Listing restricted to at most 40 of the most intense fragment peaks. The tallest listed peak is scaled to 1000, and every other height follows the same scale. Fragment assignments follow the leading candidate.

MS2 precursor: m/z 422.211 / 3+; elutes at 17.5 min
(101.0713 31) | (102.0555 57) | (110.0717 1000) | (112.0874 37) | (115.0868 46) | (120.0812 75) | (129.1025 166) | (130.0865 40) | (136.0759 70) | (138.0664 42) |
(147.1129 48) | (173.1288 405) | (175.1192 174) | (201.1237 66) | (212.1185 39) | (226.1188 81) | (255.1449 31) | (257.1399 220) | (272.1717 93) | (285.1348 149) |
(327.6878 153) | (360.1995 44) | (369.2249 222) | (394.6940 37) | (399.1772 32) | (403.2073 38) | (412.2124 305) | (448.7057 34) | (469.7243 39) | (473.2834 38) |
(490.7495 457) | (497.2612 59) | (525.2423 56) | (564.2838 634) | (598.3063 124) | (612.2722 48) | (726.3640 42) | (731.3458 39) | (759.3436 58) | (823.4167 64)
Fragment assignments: immonium E at 102.0555, immonium H at 110.0717, immonium R-NH3 at 112.0874, immonium F at 120.0812, y1 at 175.1192, y2-NH3 at 255.1449, a2 at 257.1399, y2 at 272.1717, b2 at 285.1348, y5(2+) at 327.6878, y3 at 369.2249, b4 at 399.1772, b8(2+) at 448.7057, y9(2+) at 490.7495, y10(2+) at 564.2838
Proposed sequence: HFGGPDREPPR
Reliability: confident
Runners-up: nothing close
Chemical formula: C55H81N19O16
Theoretical neutral mass: 1263.6109 Da
Intensity explained: 62%
Bond coverage: 7 of 10
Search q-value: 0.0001
Source protein: Chloride channel CLIC-like protein 1 (Clcc1, Q99LI2)
Position in protein: 362-372
Organism: Mus musculus
Observed mass: 1263.611 Da

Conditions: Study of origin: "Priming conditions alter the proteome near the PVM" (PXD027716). The sample was prepared from Mus musculus. Sample conditions: strain: T. gondii ME49 expressing GFP and luciferase; material: bone marrow-derived dendritic cells; treatment: Toxoplasma gondii infection; time: 2 h post-infection. Peptides were produced with trypsin as the protease. The instrument in this experiment was Q Exactive HF; ions were fragmented by HCD.